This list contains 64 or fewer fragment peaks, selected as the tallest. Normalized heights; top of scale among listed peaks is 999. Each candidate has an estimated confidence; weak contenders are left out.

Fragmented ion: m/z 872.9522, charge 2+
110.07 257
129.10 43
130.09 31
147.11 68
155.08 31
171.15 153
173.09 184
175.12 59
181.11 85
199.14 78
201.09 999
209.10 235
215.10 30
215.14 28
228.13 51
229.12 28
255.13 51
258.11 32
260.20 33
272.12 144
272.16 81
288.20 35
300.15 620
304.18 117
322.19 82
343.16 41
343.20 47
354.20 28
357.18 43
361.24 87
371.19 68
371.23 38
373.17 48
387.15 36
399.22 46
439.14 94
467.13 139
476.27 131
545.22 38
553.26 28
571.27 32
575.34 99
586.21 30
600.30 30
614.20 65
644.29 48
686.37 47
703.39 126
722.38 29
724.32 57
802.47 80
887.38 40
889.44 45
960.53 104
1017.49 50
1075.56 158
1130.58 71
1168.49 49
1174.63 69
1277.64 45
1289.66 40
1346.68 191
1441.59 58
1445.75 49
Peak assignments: y(1) 147.11, y(2) 260.20, y(3) 361.24, y(4) 476.27, y(5) 575.34, y(6) 703.39, y(7) 802.47, y(9) 960.53, y(10) 1075.56, y(11) 1174.63, y(12) 1289.66, y(13) 1346.68, y(14) 1445.75, b(2) 201.09, b(3) 300.15, b(4) 399.22, b(6) 571.27, y(1)-H2O 129.10, y(1)-NH3 130.09, y(6)-NH3 686.37, b(6)-H2O 553.26, a(2) 173.09, a(3) 272.16, a(4) 371.23, internal VV-CO 171.15, internal VV 199.14, internal DV 215.10, internal TL 215.14, internal VQ 228.13, internal EV 229.12, internal VGD 272.12, internal QVD 343.16, internal VVGD 371.19, internal VDSA 373.17, internal GDVD 387.15
Sequence: AEVVGDVDSAVQVDTLK (secure)
Modifications: none | Bonds covered: 14 of 16 | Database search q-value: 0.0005 | Precursor neutral mass: 1743.890 Da

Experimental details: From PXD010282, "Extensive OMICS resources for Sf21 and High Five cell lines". Species in the dataset: Spodoptera frugiperda and Trichoplusia ni. Sample conditions: strain: Sf21; material: cells; extract: tryptic peptides, high pH reversed-phase prefractionated; method: MaxQuant Andromeda peak list, HCD FTMS. Proteolytic enzyme: trypsin. Multiply charged fragments may be listed at their singly charged m/z, since the data were charge-deconvoluted.